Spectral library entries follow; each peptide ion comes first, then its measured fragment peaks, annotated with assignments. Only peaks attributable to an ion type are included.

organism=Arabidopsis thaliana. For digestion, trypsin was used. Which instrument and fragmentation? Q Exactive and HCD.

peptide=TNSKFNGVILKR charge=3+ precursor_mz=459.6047
Mz 946.590 Int 279 [y_8]
Mz 799.516 Int 252 [y_7]
Mz 749.354 Int 217 [b_7]
Mz 685.467 Int 190 [y_6]
Mz 638.376 Int 71 [y_11^2+]
Mz 581.357 Int 297 [y_10^2+]
Mz 537.844 Int 138 [y_9^2+]
Mz 529.383 Int 1000 [y_4]
Mz 473.795 Int 142 [y_8^2+]
Mz 416.297 Int 562 [y_3]
Mz 303.213 Int 218 [y_2]
Mz 265.195 Int 228 [y_4^2+]
Mz 216.098 Int 214 [b_2]
Mz 175.119 Int 805 [y_1]
Mz 120.081 Int 268 [F immonium]
Mz 112.087 Int 71 [R-NH3 immonium]
Assignment confidence: 99%

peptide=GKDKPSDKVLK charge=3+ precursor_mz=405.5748
Mz 786.469 Int 110 [y_7]
Mz 689.419 Int 17 [y_6]
Mz 640.366 Int 20 [internal-PSDKVL]
Mz 515.299 Int 45 [y_9^2+]
Mz 487.360 Int 19 [y_4]
Mz 457.786 Int 39 [y_8^2+]
Mz 429.239 Int 19 [b_4]
Mz 428.728 Int 19 [b_8^2+]
Mz 428.214 Int 37 [internal-DKPS]
Mz 399.571 Int 89 [precursor-H2O^3+]
Mz 393.739 Int 70 [y_7^2+]
Mz 301.147 Int 21 [b_3]
Mz 260.195 Int 46 [y_2]
Mz 186.124 Int 92 [b_2]
Mz 169.097 Int 35 [b_2-NH3]
Mz 147.113 Int 224 [y_1]
Mz 130.086 Int 180 [y_1-NH3]
Mz 129.102 Int 1000 [y_1-H2O]
Mz 101.108 Int 18 [K immonium]
Mz 86.097 Int 91 [L/I immonium]
Mz 84.081 Int 626 [K-NH3 immonium]
Assignment confidence: 99%

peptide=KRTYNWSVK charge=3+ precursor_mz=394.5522
Mz 663.354 Int 124 [b_5]
Mz 646.330 Int 358 [b_5-NH3]
Mz 633.334 Int 105 [y_5]
Mz 549.315 Int 114 [b_4]
Mz 532.286 Int 181 [b_4-NH3]
Mz 527.279 Int 121 [y_8^2+]
Mz 519.291 Int 315 [y_4]
Mz 460.226 Int 61 [b_7-NH3^2+]
Mz 389.209 Int 201 [precursor-NH3^3+ isotope]
Mz 388.877 Int 197 [precursor-NH3^3+]
Mz 333.213 Int 436 [y_3]
Mz 323.669 Int 224 [b_5-NH3^2+]
Mz 268.177 Int 132 [b_2-NH3]
Mz 251.637 Int 107 [y_4-NH3^2+]
Mz 246.181 Int 218 [y_2]
Mz 159.092 Int 749 [W immonium]
Mz 147.113 Int 858 [y_1]
Mz 136.076 Int 419 [Y immonium]
Mz 130.086 Int 773 [y_1-NH3]
Mz 129.102 Int 1000 [y_1-H2O]
Mz 87.056 Int 227 [N immonium]
Mz 84.081 Int 979 [K-NH3 immonium]
Assignment confidence: 99%

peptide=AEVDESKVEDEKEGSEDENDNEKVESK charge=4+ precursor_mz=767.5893
Mz 1231.521 Int 106 [b_11]
Mz 1117.956 Int 107 [b_20^2+]
Mz 1105.454 Int 109 [y_19^2+]
Mz 1102.482 Int 446 [b_10]
Mz 956.429 Int 828 [y_25^3+]
Mz 945.414 Int 286 [b_25^3+]
Mz 923.400 Int 1000 [y_24^3+]
Mz 902.407 Int 112 [b_24^3+]
Mz 858.411 Int 119 [b_8]
Mz 854.854 Int 274 [y_15^2+]
Mz 846.353 Int 144 [y_15-NH3^2+]
Mz 845.850 Int 94 [y_15-H2O^2+]
Mz 842.041 Int 393 [y_22^3+]
Mz 833.433 Int 258 [y_7]
Mz 790.335 Int 573 [y_14^2+]
Mz 763.336 Int 476 [precursor-NH3^4+]
Mz 750.329 Int 278 [y_26^4+ 2nd isotope]
Mz 750.073 Int 264 [y_26^4+ isotope]
Mz 749.822 Int 125 [y_26^4+]
Mz 745.335 Int 128 [b_13^2+ isotope]
Mz 744.828 Int 108 [b_13^2+]
Mz 719.391 Int 107 [y_6]
Mz 718.066 Int 397 [y_25^4+ 2nd isotope]
Mz 717.815 Int 638 [y_25^4+ isotope]
Mz 717.566 Int 393 [y_25^4+]
Mz 655.953 Int 339 [y_17^3+]
Mz 653.798 Int 90 [y_11^2+]
Mz 645.280 Int 87 [y_11-NH3^2+]
Mz 612.943 Int 105 [y_16^3+]
Mz 596.281 Int 97 [y_10^2+]
Mz 590.348 Int 86 [y_5]
Mz 531.757 Int 102 [y_9^2+]
Mz 462.254 Int 138 [y_4]
Mz 415.183 Int 93 [b_4]
Mz 363.185 Int 312 [y_3]
Mz 345.176 Int 116 [y_3-H2O]
Mz 344.143 Int 122 [internal-EVD]
Mz 300.154 Int 100 [b_3]
Mz 245.076 Int 73 [internal-DE]
Mz 234.144 Int 1000 [y_2]
Mz 216.134 Int 303 [y_2-H2O]
Assignment confidence: 99%

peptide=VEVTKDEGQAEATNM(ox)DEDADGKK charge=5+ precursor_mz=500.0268
Mz 1024.426 Int 84 [y_9]
Mz 986.478 Int 115 [b_9]
Mz 877.390 Int 232 [y_8]
Mz 859.381 Int 152 [y_8-H2O]
Mz 762.363 Int 161 [y_7]
Mz 747.310 Int 81 [y_14-NH3^2+]
Mz 711.293 Int 77 [y_13-H2O^2+]
Mz 655.780 Int 165 [y_12^2+]
Mz 646.773 Int 116 [y_12-H2O^2+]
Mz 633.321 Int 277 [y_6]
Mz 620.261 Int 187 [y_11^2+]
Mz 611.748 Int 93 [y_11-NH3^2+]
Mz 569.736 Int 240 [y_10^2+]
Mz 561.222 Int 111 [y_10-NH3^2+]
Mz 537.736 Int 65 [y_10-CH4SO^2+]
Mz 529.265 Int 100 [b_10^2+]
Mz 518.294 Int 229 [y_5]
Mz 512.715 Int 184 [y_9^2+]
Mz 493.743 Int 131 [b_9^2+]
Mz 447.258 Int 172 [y_4]
Mz 439.199 Int 114 [y_8^2+]
Mz 372.679 Int 81 [y_7-H2O^2+]
Mz 332.229 Int 275 [y_3]
Mz 328.186 Int 114 [b_3]
Mz 262.085 Int 83 [internal-NM(ox)]
Mz 259.650 Int 96 [y_5^2+]
Mz 245.078 Int 113 [internal-DE]
Mz 230.149 Int 88 [internal-TK]
Mz 229.118 Int 1000 [b_2]
Mz 217.082 Int 68 [internal-DE-CO]
Mz 201.123 Int 991 [a_2]
Mz 201.087 Int 163 [internal-AE]
Mz 186.123 Int 107 [internal-GK]
Mz 173.092 Int 120 [internal-AT]
Assignment confidence: 99%